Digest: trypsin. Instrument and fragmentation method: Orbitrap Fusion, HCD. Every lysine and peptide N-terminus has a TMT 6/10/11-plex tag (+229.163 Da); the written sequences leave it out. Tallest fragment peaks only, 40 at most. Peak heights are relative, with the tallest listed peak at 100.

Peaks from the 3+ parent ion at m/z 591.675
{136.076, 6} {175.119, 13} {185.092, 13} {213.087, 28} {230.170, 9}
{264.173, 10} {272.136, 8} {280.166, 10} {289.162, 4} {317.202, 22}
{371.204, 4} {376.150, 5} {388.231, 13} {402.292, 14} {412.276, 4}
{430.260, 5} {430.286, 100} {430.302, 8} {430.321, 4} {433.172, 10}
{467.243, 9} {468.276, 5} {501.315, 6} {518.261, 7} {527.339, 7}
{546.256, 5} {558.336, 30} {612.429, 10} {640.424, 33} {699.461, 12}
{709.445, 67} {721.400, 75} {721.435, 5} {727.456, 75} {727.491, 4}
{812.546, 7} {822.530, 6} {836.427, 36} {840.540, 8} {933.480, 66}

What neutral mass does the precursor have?
Multiplying (m/z − 1.00728) by 3 gives a neutral mass of 1772.003 Da.

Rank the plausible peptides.
SLPISIPDYGIVNR
How sure: 0.99

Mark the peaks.
m/z 136.076: imm(Y)
m/z 175.119: y1
m/z 185.092: PD-CO internal
m/z 213.087: PD internal
m/z 230.170: cleaved tag
m/z 272.136: y2-NH3
m/z 289.162: y2
m/z 317.202: b1
m/z 371.204: y3-NH3
m/z 376.150: PDY internal
m/z 388.231: y3
m/z 402.292: a2
m/z 412.276: b2-H2O
m/z 430.286: b2
m/z 433.172: PDYG internal
m/z 467.243: y8²⁺
m/z 501.315: y4
m/z 527.339: b3
m/z 546.256: PDYGI internal
m/z 558.336: y5
m/z 612.429: a4
m/z 640.424: b4
m/z 699.461: a5
m/z 709.445: b5-H2O
m/z 721.400: y6
m/z 727.456: b5
m/z 812.546: a6
m/z 822.530: b6-H2O
m/z 836.427: y7
m/z 840.540: b6
m/z 933.480: y8